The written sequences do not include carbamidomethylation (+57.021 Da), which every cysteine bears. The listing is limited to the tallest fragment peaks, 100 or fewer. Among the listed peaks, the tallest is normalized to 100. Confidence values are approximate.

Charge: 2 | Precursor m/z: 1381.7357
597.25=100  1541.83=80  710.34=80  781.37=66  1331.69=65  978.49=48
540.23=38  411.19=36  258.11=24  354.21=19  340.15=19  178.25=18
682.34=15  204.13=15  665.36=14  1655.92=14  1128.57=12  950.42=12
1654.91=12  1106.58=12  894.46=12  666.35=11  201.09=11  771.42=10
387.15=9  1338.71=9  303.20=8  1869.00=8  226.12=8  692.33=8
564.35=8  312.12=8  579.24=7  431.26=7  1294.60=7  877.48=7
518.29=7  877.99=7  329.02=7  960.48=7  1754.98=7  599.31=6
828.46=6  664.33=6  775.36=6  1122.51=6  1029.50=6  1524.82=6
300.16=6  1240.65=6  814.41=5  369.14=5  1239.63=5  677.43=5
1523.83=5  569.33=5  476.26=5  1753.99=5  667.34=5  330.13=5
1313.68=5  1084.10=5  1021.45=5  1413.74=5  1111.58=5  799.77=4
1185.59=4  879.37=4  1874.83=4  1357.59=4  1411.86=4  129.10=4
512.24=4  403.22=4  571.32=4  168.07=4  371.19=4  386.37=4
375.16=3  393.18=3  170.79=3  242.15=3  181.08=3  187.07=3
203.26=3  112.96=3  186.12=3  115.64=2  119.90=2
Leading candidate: (pyro)-QVEAEGIAIDVLPLPQKPTDFSGAVGK
Estimated probability: 0.99
Competing matches: -
Modified residues: cyclisation to pyroglutamate on the N-terminus | Chemical formula: C125H200N30O40 | Monoisotopic mass: 2761.4538 Da | Error: +1.1 ppm | Share of listed intensity explained: 78% | Bond coverage: 18 of 26 | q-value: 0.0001 | Neutral mass: 2761.457 Da
Fragment matches:
| m/z | ion |
|---|---|
| 204.13 | y2 |
| 303.20 | y3 |
| 431.26 | y5 |
| 518.29 | y6 |
| 665.36 | y7 |
| 978.49 | y10 |
| 1106.58 | y11 |
| 1331.69 | y13 |
| 666.35 | y13²⁺ |
| 1541.83 | y15 |
| 771.42 | y15²⁺ |
| 1654.91 | y16 |
| 1753.99 | y17 |
| 1869.00 | y18 |
| 340.15 | b3 |
| 411.19 | b4 |
| 540.23 | b5 |
| 597.25 | b6 |
| 710.34 | b7 |
| 781.37 | b8 |
| 894.46 | b9 |
| 129.10 | y1-H2O |
| 186.12 | y2-H2O |
| 960.48 | y10-H2O |
| 1313.68 | y13-H2O |
| 1523.83 | y15-H2O |
| 1524.82 | y15-NH3 |
| 393.18 | b4-H2O |
| 579.24 | b6-H2O |
| 692.33 | b7-H2O |
| 512.24 | a5 |
| 682.34 | a7 |
| 187.07 | int. EG |
| 201.09 | int. EA |
| 226.12 | int. PQ |
| 258.11 | int. AEG |
| 300.16 | int. VEA |
| 312.12 | int. EAE-H2O |
| 330.13 | int. EAE |
| 354.21 | int. PQK |
| 371.19 | int. AEGI |
| 387.15 | int. EAEG |
| 564.35 | int. PLPQK |
| 667.34 | int. PQKPTD |
| 1655.92 | y16 isotope |
| 1754.98 | y17 isotope |

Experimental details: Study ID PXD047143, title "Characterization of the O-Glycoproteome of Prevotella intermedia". Organism(s): Prevotella intermedia ATCC 25611 = DSM 20706. Recorded for this sample: strain: ATCC 25611. Digest: trypsin. Acquired on Orbitrap Fusion Lumos.